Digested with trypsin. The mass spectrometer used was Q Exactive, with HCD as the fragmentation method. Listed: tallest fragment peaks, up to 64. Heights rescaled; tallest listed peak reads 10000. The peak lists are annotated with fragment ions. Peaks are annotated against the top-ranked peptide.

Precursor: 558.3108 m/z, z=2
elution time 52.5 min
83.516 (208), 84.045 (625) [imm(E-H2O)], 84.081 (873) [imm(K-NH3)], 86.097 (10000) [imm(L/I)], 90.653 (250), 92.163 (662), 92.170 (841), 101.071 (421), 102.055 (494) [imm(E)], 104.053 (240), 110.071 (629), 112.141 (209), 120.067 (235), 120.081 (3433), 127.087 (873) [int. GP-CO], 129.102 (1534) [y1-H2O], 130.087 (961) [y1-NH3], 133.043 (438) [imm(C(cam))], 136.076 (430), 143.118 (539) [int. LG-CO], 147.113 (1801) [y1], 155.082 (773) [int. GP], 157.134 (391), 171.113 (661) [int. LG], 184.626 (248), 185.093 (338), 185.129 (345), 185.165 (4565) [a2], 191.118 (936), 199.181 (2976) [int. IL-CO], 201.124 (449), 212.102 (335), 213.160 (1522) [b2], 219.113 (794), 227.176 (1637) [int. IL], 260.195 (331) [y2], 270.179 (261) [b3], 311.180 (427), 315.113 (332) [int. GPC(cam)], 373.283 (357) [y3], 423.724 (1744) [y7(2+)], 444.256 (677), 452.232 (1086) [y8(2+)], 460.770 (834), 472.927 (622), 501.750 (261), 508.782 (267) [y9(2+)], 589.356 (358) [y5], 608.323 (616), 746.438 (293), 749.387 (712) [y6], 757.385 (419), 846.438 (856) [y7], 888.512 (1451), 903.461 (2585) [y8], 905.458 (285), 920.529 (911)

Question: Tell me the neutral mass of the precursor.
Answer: First m/z − 1.00728, then × 2: 1114.607 Da.

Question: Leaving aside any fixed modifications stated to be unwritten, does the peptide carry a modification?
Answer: Yes, specifically carbamidomethylation on C5.

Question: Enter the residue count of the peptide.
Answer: 10 amino acid residues.

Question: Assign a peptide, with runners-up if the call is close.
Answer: VLGPC(cam)SEILK
Probability correct: 0.99
Could also be: none

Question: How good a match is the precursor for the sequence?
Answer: Expected m/z 558.3101; deviation +1.3 ppm.

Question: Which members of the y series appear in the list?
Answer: y1, y2, y3, y5, y6, y7, y8 and y9.